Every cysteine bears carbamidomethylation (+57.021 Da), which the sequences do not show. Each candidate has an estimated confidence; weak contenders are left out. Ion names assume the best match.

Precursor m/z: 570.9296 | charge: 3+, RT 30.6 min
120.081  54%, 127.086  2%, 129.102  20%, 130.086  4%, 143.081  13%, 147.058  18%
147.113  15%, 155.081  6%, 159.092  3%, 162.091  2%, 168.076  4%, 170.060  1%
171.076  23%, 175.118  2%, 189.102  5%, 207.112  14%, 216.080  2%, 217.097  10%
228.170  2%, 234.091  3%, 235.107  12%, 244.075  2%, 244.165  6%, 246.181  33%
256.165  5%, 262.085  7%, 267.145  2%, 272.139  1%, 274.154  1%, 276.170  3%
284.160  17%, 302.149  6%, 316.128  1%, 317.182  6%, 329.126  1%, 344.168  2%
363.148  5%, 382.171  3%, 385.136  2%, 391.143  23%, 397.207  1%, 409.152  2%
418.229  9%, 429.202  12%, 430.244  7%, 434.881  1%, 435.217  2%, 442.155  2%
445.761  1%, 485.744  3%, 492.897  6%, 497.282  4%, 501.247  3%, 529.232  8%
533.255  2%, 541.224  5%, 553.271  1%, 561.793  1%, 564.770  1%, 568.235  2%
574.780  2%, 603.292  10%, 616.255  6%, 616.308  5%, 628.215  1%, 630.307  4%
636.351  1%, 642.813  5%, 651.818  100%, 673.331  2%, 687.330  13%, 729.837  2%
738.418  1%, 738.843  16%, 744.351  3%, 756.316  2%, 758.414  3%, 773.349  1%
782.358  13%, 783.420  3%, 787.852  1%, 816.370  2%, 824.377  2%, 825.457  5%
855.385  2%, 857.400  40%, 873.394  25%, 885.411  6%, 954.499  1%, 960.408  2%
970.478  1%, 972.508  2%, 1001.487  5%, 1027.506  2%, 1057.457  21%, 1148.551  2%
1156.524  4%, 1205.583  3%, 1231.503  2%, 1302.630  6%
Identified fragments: y1 147.11, y2 246.18, y4 418.23, y5 533.26, y6 630.31, y7 687.33, y7^2 344.17, y8 816.37, y9 873.39, y10 1001.49, y10^2 501.25, y11 1148.55, y11^2 574.78, y12 1205.58, y12^2 603.29, y13 1302.63, y13^2 651.82, y13^3 434.88, b3 409.15, y1-18 129.10, y1-17 130.09, y2-18 228.17, y9-18 855.39, y13-18^2 642.81, b3-18 391.14, int(PG-28) 127.09, int(PG) 155.08, int(FK) 276.17, int(PGF) 302.15, int(PDGD) 385.14, int(PGFK) 430.24, int(PGFKGE) 616.31, Imm-F 120.08
Peptide: (+43.01)-FSMPGFKGEGPDGDVK
Estimated probability: 99%
Mods: carbamylation on the N-terminus | Formula: C75H111N19O25S | Theoretical neutral mass: 1709.7719 Da | Share of listed intensity explained: 51% | Cleavages seen: 12 of 15 | Protein: Neuroblast differentiation-associated protein AHNAK (AHNAK, Q09666) | Residues: 2646-2661 | Stretches of unproven order: F1-M3, G13-D14

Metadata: Material from Homo sapiens was analysed. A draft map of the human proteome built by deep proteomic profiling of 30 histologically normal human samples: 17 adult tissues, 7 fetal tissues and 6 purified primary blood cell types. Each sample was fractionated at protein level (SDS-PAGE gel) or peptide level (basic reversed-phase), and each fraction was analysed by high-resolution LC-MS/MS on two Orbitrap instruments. Protease used: trypsin. How were the ions fragmented? By HCD.